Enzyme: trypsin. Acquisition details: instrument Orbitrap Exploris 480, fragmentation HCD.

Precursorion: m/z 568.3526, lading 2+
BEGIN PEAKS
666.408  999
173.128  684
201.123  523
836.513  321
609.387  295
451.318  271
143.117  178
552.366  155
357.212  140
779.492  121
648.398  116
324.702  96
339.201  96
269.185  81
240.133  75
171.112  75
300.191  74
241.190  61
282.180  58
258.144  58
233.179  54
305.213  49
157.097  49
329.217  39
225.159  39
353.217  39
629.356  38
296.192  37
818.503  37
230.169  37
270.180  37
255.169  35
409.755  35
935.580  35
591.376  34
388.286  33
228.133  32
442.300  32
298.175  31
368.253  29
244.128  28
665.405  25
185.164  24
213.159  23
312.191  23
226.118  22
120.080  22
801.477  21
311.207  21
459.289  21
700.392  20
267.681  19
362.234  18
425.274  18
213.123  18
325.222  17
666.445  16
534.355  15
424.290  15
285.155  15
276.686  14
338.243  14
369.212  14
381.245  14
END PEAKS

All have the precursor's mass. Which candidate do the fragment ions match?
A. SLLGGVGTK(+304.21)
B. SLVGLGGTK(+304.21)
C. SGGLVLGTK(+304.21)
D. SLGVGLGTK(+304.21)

Candidate B.

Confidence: 0.99
Ion assignments: y(4) = 666.408; a(2) = 173.128; b(2) = 201.123; y(6) = 836.513; y(3) = 609.387; y(1) = 451.318; internal GL-CO = 143.117; y(2) = 552.366; b(4) = 357.212; y(5) = 779.492; y(4)-H2O = 648.398; y(4)-H2O(2+) = 324.702; b(4)-H2O = 339.201; internal GL = 171.112; b(3) = 300.191; b(3)-H2O = 282.180; cleaved tag = 305.213; internal VG = 157.097; a(4) = 329.217; y(6)-H2O = 818.503; internal LVG = 270.180; y(6)-H2O(2+) = 409.755; y(7) = 935.580; y(3)-H2O = 591.376; internal GLG = 228.133; internal LV-CO = 185.164; internal LV = 213.159; y(7)-H2O(2+) = 459.289; y(2)-H2O = 534.355; internal GLGG = 285.155; y(5)-H2O(2+) = 381.245